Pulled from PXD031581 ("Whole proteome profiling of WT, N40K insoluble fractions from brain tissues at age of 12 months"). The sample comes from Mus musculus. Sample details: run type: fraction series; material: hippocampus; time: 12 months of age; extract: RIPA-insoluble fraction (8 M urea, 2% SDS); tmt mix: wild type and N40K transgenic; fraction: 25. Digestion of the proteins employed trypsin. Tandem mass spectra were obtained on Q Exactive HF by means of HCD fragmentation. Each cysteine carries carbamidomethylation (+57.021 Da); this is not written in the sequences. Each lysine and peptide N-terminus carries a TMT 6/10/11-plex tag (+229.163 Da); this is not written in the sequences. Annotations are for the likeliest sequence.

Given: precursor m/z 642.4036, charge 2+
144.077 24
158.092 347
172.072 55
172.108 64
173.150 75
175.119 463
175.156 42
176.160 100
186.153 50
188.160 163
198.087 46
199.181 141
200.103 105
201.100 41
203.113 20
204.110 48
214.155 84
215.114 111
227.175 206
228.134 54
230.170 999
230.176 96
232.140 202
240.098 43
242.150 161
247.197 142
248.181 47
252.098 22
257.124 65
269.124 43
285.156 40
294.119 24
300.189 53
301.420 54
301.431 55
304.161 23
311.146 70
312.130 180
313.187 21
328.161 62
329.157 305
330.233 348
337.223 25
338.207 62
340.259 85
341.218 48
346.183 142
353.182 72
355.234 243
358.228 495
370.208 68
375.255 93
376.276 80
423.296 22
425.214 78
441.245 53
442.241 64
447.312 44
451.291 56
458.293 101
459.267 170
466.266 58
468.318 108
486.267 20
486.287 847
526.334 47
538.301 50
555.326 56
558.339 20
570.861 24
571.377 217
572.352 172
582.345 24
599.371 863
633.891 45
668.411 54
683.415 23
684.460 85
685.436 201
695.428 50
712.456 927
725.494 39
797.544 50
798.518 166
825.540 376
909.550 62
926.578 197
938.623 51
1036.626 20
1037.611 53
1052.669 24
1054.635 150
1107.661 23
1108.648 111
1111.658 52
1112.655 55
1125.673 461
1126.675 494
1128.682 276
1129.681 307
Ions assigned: int. NG-CO = 144.077, y1-NH3 = 158.092, int. NG = 172.072, y1 = 175.119, int. LL-CO = 199.181, int. QL-CO = 214.155, y2-NH3 = 215.114, int. LL = 227.175, int. LN = 228.134, whole tag = 230.170, y2 = 232.140, int. QL = 242.150, int. LNG = 285.156, y3-NH3 = 329.157, a1 = 330.233, int. LLL = 340.259, int. LLN = 341.218, y3 = 346.183, int. QLL = 355.234, b1 = 358.228, y4-NH3 = 442.241, a2 = 458.293, y4 = 459.267, int. QLLL = 468.318, b2 = 486.287, y5-NH3 = 555.326, a3 = 571.377, y5 = 572.352, b3-NH3 = 582.345, b3 = 599.371, p-NH3 2+ = 633.891, y6-NH3 = 668.411, a4 = 684.460, y6 = 685.436, b4-NH3 = 695.428, b4 = 712.456, a5 = 797.544, y7 = 798.518, b5 = 825.540, y8-NH3 = 909.550, y8 = 926.578, b6 = 938.623, b7 = 1052.669
Possible sequences:
* QQLLLLNGR (secure)
Formula: C54[13C]4H103N16[15N]O15 | Intensity explained: 67% | Backbone bonds with an ion: 8 of 8 | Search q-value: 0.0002 | Protein: Nesprin-1 (Syne1, Q6ZWR6) | Residues: 681-689 | Organism: Mus musculus | Residues whose order the peaks leave open: none